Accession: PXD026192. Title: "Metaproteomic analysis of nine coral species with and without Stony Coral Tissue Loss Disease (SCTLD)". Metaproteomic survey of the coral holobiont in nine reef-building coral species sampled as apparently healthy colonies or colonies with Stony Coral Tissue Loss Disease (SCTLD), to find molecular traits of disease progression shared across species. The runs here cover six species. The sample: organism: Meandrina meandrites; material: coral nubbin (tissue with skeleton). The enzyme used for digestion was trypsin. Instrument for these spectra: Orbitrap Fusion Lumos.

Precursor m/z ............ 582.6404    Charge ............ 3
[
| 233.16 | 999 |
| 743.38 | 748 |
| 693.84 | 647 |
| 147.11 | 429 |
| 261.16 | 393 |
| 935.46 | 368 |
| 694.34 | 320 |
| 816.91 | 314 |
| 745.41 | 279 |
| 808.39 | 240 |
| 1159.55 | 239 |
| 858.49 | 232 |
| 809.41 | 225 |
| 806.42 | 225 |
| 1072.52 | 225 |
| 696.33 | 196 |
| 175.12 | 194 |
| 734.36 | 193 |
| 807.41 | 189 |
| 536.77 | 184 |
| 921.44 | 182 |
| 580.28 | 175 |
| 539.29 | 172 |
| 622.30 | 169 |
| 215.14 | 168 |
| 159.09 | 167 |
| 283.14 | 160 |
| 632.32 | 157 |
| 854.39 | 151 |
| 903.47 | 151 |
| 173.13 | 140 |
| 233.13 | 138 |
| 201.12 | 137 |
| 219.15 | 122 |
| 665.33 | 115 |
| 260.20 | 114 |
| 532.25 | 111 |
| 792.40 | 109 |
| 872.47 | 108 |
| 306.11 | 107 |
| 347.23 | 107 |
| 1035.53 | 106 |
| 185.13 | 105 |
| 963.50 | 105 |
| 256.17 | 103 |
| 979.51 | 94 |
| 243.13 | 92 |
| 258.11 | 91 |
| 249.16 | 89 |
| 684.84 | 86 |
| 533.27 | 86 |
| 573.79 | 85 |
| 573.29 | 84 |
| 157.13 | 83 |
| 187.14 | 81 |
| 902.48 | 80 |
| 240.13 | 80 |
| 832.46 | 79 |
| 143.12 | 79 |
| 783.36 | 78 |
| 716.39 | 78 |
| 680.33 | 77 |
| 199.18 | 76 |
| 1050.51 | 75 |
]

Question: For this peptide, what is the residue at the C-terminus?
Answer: K, lysine.

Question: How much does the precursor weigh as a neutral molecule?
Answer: 1744.899 Da, obtained as 3 × (m/z − 1.00728).

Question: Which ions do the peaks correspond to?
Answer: y1 +K at 147.11, y2 +L at 260.20, y3 +S at 347.23, y7 at 806.42, y8 +E at 935.46, y9 +H at 1072.52, y9²⁺ at 536.77, y10 +S at 1159.55, y10²⁺ at 580.28, y12²⁺ +GL at 665.33, y13²⁺ +G at 693.84, y14²⁺ +V at 743.38, y15²⁺ +F at 816.91, b2 +IF at 261.16, y13-H2O²⁺ at 684.84, y15-NH3²⁺ at 808.39, a2 at 233.16, int(LS-CO) at 173.13, int(LS) at 201.12, int(QE) at 258.11

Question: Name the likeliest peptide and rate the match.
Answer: IFVGGLSHETTQESLK
Conf.: secure

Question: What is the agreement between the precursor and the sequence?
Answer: The calculated value is m/z 582.6405, and the resulting error is -0.1 ppm.